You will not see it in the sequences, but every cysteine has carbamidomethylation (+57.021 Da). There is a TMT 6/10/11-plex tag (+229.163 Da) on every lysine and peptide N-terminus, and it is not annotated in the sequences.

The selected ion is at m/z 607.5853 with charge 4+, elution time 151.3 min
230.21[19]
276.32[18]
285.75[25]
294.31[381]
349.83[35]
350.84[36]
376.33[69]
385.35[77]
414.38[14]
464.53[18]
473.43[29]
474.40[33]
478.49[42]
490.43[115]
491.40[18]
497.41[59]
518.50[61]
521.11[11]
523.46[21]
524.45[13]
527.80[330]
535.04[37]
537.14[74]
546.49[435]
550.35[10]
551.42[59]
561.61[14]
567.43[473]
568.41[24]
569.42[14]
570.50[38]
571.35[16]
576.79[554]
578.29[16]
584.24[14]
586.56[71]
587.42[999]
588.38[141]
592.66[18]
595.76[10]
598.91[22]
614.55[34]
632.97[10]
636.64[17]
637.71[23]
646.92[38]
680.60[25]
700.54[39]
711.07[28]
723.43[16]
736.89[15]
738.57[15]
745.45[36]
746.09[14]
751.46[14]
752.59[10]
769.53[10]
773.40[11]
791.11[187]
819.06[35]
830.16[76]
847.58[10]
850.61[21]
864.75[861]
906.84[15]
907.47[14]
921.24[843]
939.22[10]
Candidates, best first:
* LAHFAWISHQCFLPNK (99%)
Modifications: only the fixed ones
Error: +1.4 ppm
Matched intensity: 72%
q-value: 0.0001
Taxon: Homo sapiens
Precursor neutral mass: 2426.312 Da
Order not shown by the fragments: L1-H3, S8-Q10
Marked peaks:
587.42  y3
864.75  b12^2
921.24  b13^2
576.79  b12^3
294.31  y3^2
527.80  b11^3
791.11  b11^2
588.38  y3 isotope
490.43  y2
385.35  b5^2
830.16  y11^2
376.33  y1
551.42  b3
478.49  b6^2
700.54  y4
535.04  b7^2
350.84  y4^2
349.83  b4^2
473.43  y2-NH3
711.07  b10^2
523.46  a3
491.40  y2 isotope

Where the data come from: Taxon: Homo sapiens. The sample: run type: fraction series; strain: Jurkat; material: cells; health: T-cell acute lymphoblastic leukemia cell line; time: 4 hours; tmt channels: vehicle (DMSO) x3, ALV1 1 µM, ALV2 1 µM; fraction: 8. Proteins were subjected to digestion with trypsin. Data were collected with CID fragmentation on Orbitrap Fusion Lumos. MS2 resolution: low (0.5 m/z tolerance).